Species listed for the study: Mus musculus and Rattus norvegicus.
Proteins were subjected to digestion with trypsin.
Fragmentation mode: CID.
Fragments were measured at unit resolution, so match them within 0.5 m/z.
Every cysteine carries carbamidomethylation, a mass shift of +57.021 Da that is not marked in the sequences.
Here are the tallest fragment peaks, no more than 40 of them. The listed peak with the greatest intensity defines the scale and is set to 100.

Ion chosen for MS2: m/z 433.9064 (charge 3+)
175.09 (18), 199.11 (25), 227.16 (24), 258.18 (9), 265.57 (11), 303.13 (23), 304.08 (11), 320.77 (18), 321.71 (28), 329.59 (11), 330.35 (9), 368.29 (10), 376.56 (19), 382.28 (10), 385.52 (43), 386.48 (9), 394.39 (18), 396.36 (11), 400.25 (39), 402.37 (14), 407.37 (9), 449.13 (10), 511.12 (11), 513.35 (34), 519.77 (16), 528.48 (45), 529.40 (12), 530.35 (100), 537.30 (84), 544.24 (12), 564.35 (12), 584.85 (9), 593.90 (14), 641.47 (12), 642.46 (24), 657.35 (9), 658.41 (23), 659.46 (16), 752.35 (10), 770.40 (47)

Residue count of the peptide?
It contains 11 residues.

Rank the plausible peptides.
IIGTQEQLNQR, 99%

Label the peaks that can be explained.
y1 = 175.09; b2 = 227.16; y2 = 303.13; b6 2+ = 321.71; y5 2+ = 329.59; y6 2+ = 394.39; y3-NH3 = 400.25; b5 = 513.35; y9-H2O 2+ = 528.48; y4 = 530.35; y9 2+ = 537.30; y10 2+ = 593.90; b6 = 642.46; y5 = 658.41; b7 = 770.40

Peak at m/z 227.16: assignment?
The peak at m/z 227.16 comes from b2, that is, the first 2 residues (II), charge 1+.

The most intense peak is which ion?
That's y4 at m/z 530.35, in other words the last 4 residues (LNQR), charge 1+.